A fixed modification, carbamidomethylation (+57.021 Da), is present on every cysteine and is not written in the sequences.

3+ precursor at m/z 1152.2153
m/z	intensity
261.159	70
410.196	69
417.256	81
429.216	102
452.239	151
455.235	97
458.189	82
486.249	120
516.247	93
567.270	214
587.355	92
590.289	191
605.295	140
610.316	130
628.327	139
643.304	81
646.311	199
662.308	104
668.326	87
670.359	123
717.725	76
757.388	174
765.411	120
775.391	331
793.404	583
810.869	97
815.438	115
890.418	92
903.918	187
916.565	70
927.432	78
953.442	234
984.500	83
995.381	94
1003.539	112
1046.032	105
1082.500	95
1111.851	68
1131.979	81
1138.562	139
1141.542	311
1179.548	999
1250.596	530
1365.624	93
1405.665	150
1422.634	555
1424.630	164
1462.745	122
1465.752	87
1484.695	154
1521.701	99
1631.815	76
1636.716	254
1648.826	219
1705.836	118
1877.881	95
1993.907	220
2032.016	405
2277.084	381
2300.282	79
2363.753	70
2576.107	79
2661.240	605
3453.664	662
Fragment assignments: 261.159 internal LF, 567.270 y5, 590.289 y11(2+), 628.327 b7-H2O, 668.326 y6, 670.359 internal PLQM(ox)LA, 765.411 a8, 775.391 b8-H2O, 793.404 b8, 903.918 y18(2+), 953.442 y9, 1003.539 b10, 1082.500 y10, 1179.548 y11, 1250.596 y12, 1365.624 y13, 1422.634 y14, 1462.745 b14, 1521.701 y15, 1631.815 b16-NH3, 1636.716 y16, 1648.826 b16, 1705.836 b17, 1877.881 y19
Rank 1: LSTSGSLFPLQM(ox)LADAGLDVGDAPEGEVTDFTGK, fairly high
Mods: oxidation on M12 | Elemental formula: C150H236N36O55S | Calculated monoisotopic mass: 3453.6497 Da | Precursor mass error: -7.4 ppm | Explained intensity: 48% | Cleavages seen: 16 of 33 | Protein match: ABC-type transport system periplasmic substrate-binding protein (Probable substratephosphate/phosphonate) (hpb, Q9HNI7) | Protein positions: 151-184 | Organism: Halobacterium salinarum | Observed mass: 3453.624 Da | Residues whose order the peaks leave open: L1-F8, P9-L10, Q11-A14, G26-V28, D30-K34

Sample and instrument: Organism: Halobacterium salinarum NRC-1. Conditions of this sample: strain: NRC-1; material: cell envelope extract; extract: cell envelope proteins, tryptic digest. Protein digestion was performed with trypsin. Which instrument? maXis.